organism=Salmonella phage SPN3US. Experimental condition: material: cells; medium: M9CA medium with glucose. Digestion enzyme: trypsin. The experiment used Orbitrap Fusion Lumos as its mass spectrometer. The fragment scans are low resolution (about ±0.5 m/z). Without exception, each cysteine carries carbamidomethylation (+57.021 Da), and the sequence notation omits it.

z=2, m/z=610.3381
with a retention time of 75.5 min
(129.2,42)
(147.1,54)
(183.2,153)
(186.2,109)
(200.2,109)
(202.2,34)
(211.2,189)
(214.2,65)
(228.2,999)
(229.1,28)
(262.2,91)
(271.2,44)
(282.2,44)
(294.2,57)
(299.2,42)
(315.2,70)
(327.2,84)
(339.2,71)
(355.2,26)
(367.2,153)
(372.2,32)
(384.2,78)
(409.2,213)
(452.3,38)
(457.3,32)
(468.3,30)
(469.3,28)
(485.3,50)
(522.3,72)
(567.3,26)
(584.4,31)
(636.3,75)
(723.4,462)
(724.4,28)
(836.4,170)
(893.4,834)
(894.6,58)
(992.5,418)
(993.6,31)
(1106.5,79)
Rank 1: LNVGISNIFDK
Posterior probability: 99%
Modified residues: none
Precursor mass error: +0.7 ppm
Share of listed intensity explained: 83%
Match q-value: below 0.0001
Order not fixed by the main ion series: none
Annotated peaks: 228.2: b2, 893.4: y8, 723.4: y6, 992.5: y9, 409.2: y3, 211.2: b2-NH3, 836.4: y7, 367.2: b4-NH3, 200.2: a2, 262.2: y2, 327.2: b3, 1106.5: y10, 384.2: b4, 636.3: y5, 522.3: y4, 894.6: y8 13C, 147.1: y1, 129.2: y1-H2O, 299.2: a3, 584.4: b6, 993.6: y9 13C, 724.4: y6 13C, 567.3: b6-NH3